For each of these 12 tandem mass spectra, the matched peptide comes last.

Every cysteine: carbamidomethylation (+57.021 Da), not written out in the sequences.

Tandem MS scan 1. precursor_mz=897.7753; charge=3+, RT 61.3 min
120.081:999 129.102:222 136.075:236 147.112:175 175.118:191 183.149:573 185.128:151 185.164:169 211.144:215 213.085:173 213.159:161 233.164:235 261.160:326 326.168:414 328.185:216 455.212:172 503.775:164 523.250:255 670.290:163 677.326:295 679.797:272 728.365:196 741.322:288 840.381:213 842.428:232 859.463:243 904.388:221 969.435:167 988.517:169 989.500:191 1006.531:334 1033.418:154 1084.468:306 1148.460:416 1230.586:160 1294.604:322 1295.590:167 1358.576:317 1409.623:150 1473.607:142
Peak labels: 120.081 is b2-18^2 | 129.102 is y1-18 | 136.075 is Imm-Y | 147.112 is y1 | 183.149 is int PI-28 | 185.164 is int VL-28 | 211.144 is int PI | 213.085 is int DP | 213.159 is int VL | 233.164 is int LF-28 | 261.160 is int LF | 326.168 is int DPI | 328.185 is int LVD | 455.212 is int PIDE | 503.775 is b8^2 | 523.250 is y4 | 670.290 is y5 | 677.326 is y6-64 | 679.797 is y11^2 | 728.365 is b6-18 | 741.322 is y6 | 842.428 is b7-17 | 859.463 is b7 | 904.388 is y7 | 969.435 is y8-64 | 988.517 is b8-18 | 989.500 is b8-17 | 1006.531 is b8 | 1033.418 is y8 | 1148.460 is y9 | 1358.576 is y11 | 1409.623 is y12-64 | 1473.607 is y12
First choice: QKNFEVLFLVDPIDEYAM(+15.99)TQM(+15.99)K
ID confidence: secure
Alternatives: none
Elemental formula: C121H187N27O38S2
Precursor neutral mass: 2690.304 Da
Residues the ladder does not order: Q1-L7, L9-V10, P12-I13, T19-M21

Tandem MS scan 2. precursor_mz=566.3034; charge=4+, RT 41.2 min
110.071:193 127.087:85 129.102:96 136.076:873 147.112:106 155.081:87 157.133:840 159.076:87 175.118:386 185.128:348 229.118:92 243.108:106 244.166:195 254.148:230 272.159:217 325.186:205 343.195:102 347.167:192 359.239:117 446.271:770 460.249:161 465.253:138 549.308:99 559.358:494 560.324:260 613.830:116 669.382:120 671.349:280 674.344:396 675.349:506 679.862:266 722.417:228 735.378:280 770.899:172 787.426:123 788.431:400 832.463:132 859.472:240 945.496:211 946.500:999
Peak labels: 110.071 is Imm-H | 136.076 is Imm-Y | 175.118 is y1 | 254.148 is int ISA-18 | 272.159 is int ISA | 359.239 is y3 | 446.271 is y4 | 549.308 is b11^2 | 559.358 is y5 | 613.830 is b12^2 | 671.349 is b13^2 | 722.417 is y6 | 735.378 is b14^2 | 770.899 is b15^2
First choice: LGLHAVQLHGAEDQAYISALR
ID confidence: probable
Alternatives: none
Elemental formula: C100H160N30O30
Precursor neutral mass: 2261.184 Da
Residues the ladder does not order: L1-A11, A19-L20

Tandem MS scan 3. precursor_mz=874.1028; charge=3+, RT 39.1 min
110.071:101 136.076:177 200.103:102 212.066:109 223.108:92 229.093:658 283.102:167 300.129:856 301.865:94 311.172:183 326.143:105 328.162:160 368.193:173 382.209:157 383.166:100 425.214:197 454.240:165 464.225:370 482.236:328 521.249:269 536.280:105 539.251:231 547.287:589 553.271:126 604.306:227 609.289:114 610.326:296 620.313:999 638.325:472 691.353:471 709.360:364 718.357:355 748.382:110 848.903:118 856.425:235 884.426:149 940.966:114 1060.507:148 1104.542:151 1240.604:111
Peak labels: 110.071 is Imm-H | 136.076 is Imm-Y | 212.066 is b2-17 | 229.093 is b2 | 283.102 is b3-17 | 300.129 is b3 | 328.162 is int AQQ | 718.357 is y13-18^2 | 748.382 is y6 | 848.903 is y15^2 | 884.426 is y16^2 | 940.966 is y17^2 | 1060.507 is y19-17^2 | 1104.542 is y20^2 | 1240.604 is y10
First choice: NNAIAQQIADQGGVESYLHAQQHK
ID confidence: probable
Alternatives: none
Elemental formula: C111H174N36O38
Precursor neutral mass: 2619.287 Da
Residues the ladder does not order: A5-Q7, D10-V14, E15-L18, H19-K24

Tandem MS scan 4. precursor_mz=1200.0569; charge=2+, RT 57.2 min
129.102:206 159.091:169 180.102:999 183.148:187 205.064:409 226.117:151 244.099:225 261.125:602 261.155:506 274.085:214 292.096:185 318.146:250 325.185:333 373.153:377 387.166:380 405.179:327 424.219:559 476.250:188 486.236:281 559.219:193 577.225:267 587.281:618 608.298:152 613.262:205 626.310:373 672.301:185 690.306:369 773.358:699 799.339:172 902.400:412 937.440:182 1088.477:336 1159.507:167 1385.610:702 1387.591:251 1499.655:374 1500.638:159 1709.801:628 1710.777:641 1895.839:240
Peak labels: 129.102 is y1-18 | 159.091 is Imm-W | 205.064 is int M(+15.99)G | 261.125 is b2 | 261.155 is y2 | 274.085 is int M(+15.99)GS-18 | 292.096 is int M(+15.99)GS | 318.146 is b3 | 325.185 is int PIN | 387.166 is b4-18 | 405.179 is b4 | 424.219 is y3 | 486.236 is b5-18 | 587.281 is y4 | 613.262 is int PEAWE | 626.310 is b7-64 | 672.301 is b7-18 | 690.306 is b7 | 773.358 is y5 | 799.339 is int PEAWEW | 902.400 is y6 | 1088.477 is y7 | 1159.507 is y8 | 1385.610 is y10 | 1499.655 is y11 | 1709.801 is y13 | 1895.839 is y15
First choice: IM(+15.99)GSVGEPINPEAWEWYYNK
ID confidence: secure
Alternatives: none
Elemental formula: C111H155N25O33S
Precursor neutral mass: 2398.099 Da
Residues the ladder does not order: I1-M2, G6-E7, P8-I9, P11-E12, N19-K20

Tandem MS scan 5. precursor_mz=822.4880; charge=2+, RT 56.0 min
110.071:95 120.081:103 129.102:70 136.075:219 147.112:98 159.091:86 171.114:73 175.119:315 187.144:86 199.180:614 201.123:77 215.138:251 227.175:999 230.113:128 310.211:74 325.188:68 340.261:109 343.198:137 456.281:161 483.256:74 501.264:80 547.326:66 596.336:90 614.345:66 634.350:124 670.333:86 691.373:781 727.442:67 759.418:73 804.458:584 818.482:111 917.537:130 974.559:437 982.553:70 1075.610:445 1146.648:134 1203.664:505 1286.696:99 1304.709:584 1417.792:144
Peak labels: 171.114 is int GL | 175.119 is y1 | 187.144 is int IT-28 | 199.180 is a2 | 201.123 is int SL | 215.138 is int IT | 227.175 is b2 | 230.113 is int TGA | 340.261 is b3 | 343.198 is int ITGA | 547.326 is y5 | 634.350 is y6 | 691.373 is y7 | 727.442 is b8 | 804.458 is y8 | 917.537 is y9 | 974.559 is y10 | 1075.610 is y11 | 1146.648 is y12 | 1203.664 is y13 | 1286.696 is y14-18 | 1304.709 is y14 | 1417.792 is y15
First choice: ILITGATGLIGSSLTAR
ID confidence: secure
Alternatives: none
Elemental formula: C72H130N20O23
Precursor neutral mass: 1642.961 Da
Residues the ladder does not order: S13-A16

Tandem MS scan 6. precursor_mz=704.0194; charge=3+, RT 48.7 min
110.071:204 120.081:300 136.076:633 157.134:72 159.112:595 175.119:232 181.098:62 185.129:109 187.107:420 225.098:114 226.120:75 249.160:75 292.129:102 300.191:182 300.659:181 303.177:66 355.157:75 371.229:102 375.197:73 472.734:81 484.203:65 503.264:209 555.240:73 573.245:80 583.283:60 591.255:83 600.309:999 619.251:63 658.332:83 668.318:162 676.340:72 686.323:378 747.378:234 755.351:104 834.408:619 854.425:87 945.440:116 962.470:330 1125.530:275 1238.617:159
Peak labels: 120.081 is Imm-F | 136.076 is Imm-Y | 157.134 is int IA-28 | 159.112 is a2 | 175.119 is y1 | 185.129 is int IA | 187.107 is b2 | 226.120 is int PQ | 292.129 is int YQ | 300.191 is b3 | 300.659 is y5^2 | 371.229 is b4 | 375.197 is y3 | 472.734 is y8-18^2 | 583.283 is y5-17 | 600.309 is y5 | 747.378 is y6 | 755.351 is b8-18 | 834.408 is y7 | 854.425 is b9-18 | 945.440 is y8-17 | 962.470 is y8 | 1125.530 is y9 | 1238.617 is y10
First choice: SVIAEDGTVLYQSFPQAER
ID confidence: secure
Alternatives: none
Elemental formula: C93H144N24O32
Precursor neutral mass: 2109.036 Da
Residues the ladder does not order: S1-V2, E5-V9, P15-Q16, A17-E18

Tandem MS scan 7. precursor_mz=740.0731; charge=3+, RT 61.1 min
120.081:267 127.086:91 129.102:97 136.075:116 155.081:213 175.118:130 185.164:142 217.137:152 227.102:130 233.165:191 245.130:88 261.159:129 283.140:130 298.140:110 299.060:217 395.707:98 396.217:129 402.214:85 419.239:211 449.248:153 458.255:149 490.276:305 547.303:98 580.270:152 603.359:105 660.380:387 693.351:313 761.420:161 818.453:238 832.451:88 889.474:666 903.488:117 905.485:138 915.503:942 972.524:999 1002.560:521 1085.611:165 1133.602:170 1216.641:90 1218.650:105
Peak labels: 120.081 is Imm-F | 127.086 is int GP-28 | 155.081 is int GP | 175.118 is y1 | 217.137 is int IM-28 | 227.102 is int PE | 245.130 is int IM | 283.140 is int PAN | 298.140 is int PEA | 402.214 is y3-17 | 419.239 is y3 | 449.248 is y9-18^2 | 458.255 is y9^2 | 490.276 is y4 | 580.270 is int PANPEA | 603.359 is y5 | 660.380 is y6 | 693.351 is b7 | 761.420 is y7 | 818.453 is y8 | 889.474 is b9 | 903.488 is y18-17^2 | 915.503 is y9 | 972.524 is y10 | 1002.560 is b10 | 1085.611 is y11 | 1133.602 is b11 | 1216.641 is y12
First choice: LPANPEAPVIMIGPGTGIAPFR
ID confidence: secure
Alternatives: none
Elemental formula: C102H164N26O27S
Precursor neutral mass: 2217.197 Da
Residues the ladder does not order: L1-A7, P8-V9, P20-F21

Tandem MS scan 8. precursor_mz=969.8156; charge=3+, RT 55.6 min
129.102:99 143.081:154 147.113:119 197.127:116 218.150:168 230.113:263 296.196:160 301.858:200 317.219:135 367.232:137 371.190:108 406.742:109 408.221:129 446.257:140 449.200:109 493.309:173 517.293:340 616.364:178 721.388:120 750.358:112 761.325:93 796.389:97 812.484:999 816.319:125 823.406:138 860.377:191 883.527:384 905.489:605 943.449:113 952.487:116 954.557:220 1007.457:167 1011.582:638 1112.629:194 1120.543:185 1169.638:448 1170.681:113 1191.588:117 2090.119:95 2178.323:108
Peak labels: 129.102 is y1-18 | 143.081 is b2 | 147.113 is y1 | 197.127 is int PV | 218.150 is y2 | 230.113 is int TGA | 296.196 is int PVV | 317.219 is y3 | 367.232 is int APVV | 371.190 is b4 | 406.742 is y8^2 | 446.257 is y4 | 517.293 is y5 | 616.364 is y6 | 721.388 is y17^2 | 761.325 is b8 | 812.484 is y8 | 823.406 is y19^2 | 860.377 is b9 | 883.527 is y9 | 943.449 is b10-64 | 954.557 is y10 | 1007.457 is b10 | 1011.582 is y11 | 1112.629 is y12 | 1120.543 is b11 | 1169.638 is y13 | 1191.588 is b12
First choice: AALDGADM(+15.99)VFIAAGM(+15.99)GGGTGTGAAPVVAEVAK
ID confidence: secure
Alternatives: none
Elemental formula: C124H203N33O43S2
Precursor neutral mass: 2906.425 Da
Residues the ladder does not order: L3-D4, G5-M8, G14-M15, G16-T19, P25-V26

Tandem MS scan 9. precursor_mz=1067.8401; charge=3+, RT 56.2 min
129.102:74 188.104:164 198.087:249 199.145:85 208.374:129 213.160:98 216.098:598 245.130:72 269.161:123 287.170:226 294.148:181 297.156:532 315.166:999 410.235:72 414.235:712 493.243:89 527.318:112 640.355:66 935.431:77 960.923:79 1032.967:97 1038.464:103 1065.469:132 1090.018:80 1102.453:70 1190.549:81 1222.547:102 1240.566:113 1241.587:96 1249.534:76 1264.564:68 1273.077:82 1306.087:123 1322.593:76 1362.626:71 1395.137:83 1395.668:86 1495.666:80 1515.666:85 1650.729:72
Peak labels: 129.102 is y1-18 | 188.104 is a2 | 198.087 is b2-18 | 199.145 is int VV | 213.160 is int VI | 216.098 is b2 | 245.130 is int IM | 287.170 is a3 | 294.148 is y2 | 297.156 is b3-18 | 315.166 is b3 | 414.235 is b4 | 493.243 is y4 | 527.318 is b5 | 640.355 is b6-18 | 935.431 is y15^2 | 1038.464 is y9-64 | 1249.534 is y10 | 1322.593 is y11-64
First choice: NTVVIMTSNLGSDLIQEHFGQM(+15.99)NYAQM(+15.99)K
ID confidence: probable
Alternatives: none
Elemental formula: C136H217N37O46S3
Precursor neutral mass: 3200.498 Da
Residues the ladder does not order: N1-T2, M6-D13, L14-H18, F19-Y24, A25-Q26, M27-K28

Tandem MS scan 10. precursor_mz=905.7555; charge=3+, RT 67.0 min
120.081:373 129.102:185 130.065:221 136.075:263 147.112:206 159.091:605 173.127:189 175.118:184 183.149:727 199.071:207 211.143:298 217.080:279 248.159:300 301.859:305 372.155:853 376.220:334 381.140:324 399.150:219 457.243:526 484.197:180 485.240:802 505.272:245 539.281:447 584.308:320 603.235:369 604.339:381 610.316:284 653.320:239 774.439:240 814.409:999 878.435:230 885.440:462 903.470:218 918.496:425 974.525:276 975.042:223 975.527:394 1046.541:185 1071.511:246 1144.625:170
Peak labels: 120.081 is Imm-F | 129.102 is y1-18 | 136.075 is Imm-Y | 147.112 is y1 | 159.091 is Imm-W | 183.149 is int PI-28 | 199.071 is int ES-18 | 211.143 is int PI | 217.080 is int ES | 248.159 is y2 | 372.155 is b3 | 376.220 is y3 | 457.243 is a4 | 485.240 is b4 | 539.281 is y4 | 584.308 is b5 | 610.316 is y5 | 653.320 is b6-18 | 814.409 is y7 | 885.440 is y8 | 1071.511 is y9
First choice: (-17.03)-QYPIVSIEDGLDESDWAGFAYQTK
ID confidence: probable
Alternatives: none
Elemental formula: C124H175N27O42
Precursor neutral mass: 2714.245 Da
Residues the ladder does not order: Q1-P3, S6-D15, G18-F19

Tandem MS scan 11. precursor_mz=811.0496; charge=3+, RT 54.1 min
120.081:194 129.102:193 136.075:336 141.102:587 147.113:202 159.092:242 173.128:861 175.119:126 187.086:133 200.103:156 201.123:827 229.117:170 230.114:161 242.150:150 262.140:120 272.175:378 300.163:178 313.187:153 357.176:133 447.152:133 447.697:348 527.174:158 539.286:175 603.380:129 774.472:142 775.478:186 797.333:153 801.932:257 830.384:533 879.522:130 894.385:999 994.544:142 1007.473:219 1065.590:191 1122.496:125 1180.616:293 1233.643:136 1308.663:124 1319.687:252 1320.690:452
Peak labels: 129.102 is y1-18 | 136.075 is Imm-Y | 147.113 is y1 | 173.128 is a2 | 201.123 is b2 | 229.117 is int VE | 242.150 is int GAL | 262.140 is y2 | 357.176 is int VEGA | 447.152 is int PSM(+15.99)D | 447.697 is y8^2 | 539.286 is b6-18 | 797.333 is y7 | 830.384 is y8-64 | 894.385 is y8 | 1007.473 is y9 | 1122.496 is y10
First choice: SIVEGALLDTM(+15.99)YDLPSM(+15.99)DSVDK
ID confidence: probable
Alternatives: none
Elemental formula: C103H167N23O40S2
Precursor neutral mass: 2430.127 Da
Residues the ladder does not order: S1-I2, V3-Y12, S16-V20

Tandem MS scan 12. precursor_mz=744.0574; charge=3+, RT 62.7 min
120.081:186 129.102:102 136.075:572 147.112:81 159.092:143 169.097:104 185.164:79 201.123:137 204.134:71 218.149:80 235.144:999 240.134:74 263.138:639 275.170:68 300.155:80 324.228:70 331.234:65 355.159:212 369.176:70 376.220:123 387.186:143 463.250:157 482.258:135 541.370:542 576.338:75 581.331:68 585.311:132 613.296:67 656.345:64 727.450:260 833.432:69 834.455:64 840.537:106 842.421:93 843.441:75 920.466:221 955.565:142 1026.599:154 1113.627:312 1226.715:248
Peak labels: 129.102 is y1-18 | 147.112 is y1 | 169.097 is b2-18 | 204.134 is y2 | 275.170 is y3 | 376.220 is y4 | 463.250 is y5 | 576.338 is y6 | 581.331 is b6-18 | 833.432 is y8 | 920.466 is y9
First choice: VSVAELMIPAADISEQISTAGK
ID confidence: probable
Alternatives: none
Elemental formula: C96H164N24O34S
Precursor neutral mass: 2229.150 Da
Residues the ladder does not order: V1-I13, E15-Q16

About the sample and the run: Proteolysis was carried out with trypsin. Instrument: Q Exactive (fragmentation by HCD).